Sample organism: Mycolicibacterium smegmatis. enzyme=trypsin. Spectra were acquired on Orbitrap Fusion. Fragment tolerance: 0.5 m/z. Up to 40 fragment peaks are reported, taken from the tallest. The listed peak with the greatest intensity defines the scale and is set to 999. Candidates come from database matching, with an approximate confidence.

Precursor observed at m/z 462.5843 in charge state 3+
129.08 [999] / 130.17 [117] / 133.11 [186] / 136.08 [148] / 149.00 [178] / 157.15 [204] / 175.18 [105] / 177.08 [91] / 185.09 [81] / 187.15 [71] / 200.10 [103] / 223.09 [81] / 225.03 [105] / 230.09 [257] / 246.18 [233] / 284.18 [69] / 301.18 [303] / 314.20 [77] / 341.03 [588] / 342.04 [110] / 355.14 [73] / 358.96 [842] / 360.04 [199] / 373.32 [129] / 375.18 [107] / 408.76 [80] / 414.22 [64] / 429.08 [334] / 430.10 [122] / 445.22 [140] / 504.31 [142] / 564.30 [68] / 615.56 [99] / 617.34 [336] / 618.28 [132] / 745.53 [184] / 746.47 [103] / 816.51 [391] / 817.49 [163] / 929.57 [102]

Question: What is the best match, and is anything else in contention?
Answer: GVNDAIAKLEEAR - very strong, 99%

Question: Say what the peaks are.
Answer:
y(1) 175.18
y(2) 246.18
y(3) 375.18
y(4) 504.31
y(5) 617.34
y(6) 745.53
y(6) 2+ 373.32
y(7) 816.51
y(7) 2+ 408.76
y(8) 929.57
y(11) 2+ 615.56
b(2) 157.15
b(3) 2+ 136.08
a(2) 129.08
y(5) isotope 618.28
y(6) isotope 746.47
y(7) isotope 817.49

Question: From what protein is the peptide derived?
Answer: Superoxide dismutase [Mn] (sodA, A0R652), residues 39 to 51 (other genes whose proteins hold it: 1).

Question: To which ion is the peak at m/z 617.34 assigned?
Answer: Peak at m/z 617.34, assigned y(5): the last 5 residues (LEEAR), charge 1+.

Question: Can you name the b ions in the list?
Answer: b2 and b3.